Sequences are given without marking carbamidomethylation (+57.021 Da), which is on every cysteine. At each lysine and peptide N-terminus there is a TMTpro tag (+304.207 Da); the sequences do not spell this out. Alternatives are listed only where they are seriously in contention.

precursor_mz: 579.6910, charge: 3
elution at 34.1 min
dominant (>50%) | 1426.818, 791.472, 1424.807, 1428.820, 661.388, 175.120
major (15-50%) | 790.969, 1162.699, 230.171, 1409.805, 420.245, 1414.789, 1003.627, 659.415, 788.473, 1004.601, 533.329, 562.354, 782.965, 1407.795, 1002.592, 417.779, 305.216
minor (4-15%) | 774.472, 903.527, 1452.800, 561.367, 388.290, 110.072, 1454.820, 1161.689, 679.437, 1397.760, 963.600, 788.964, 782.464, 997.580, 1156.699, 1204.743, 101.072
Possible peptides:
* DLQIENLKR	99%
PTMs: only the fixed ones
Chemical formula: C64[13C]14H135N17[15N]4O22
Monoisotopic mass: 1736.0442 Da
Intensity explained: 26%
Bond coverage: 6 of 8
Species: Mus musculus
Stretches of unproven order: N6-K8
Peaks accounted for:
661.39 → b3
175.12 → y1
420.25 → b1
659.42 → y8(2+)
533.33 → b2
417.78 → y4(2+)
305.22 → whole tag
774.47 → b4
903.53 → b5
963.60 → y5
1204.74 → y7
101.07 → imm Q

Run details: Material from Mus musculus was analysed. Experimental condition: material: medial prefrontal cortex. Enzyme used for proteolysis: trypsin. The spectra were recorded on Orbitrap Fusion Lumos.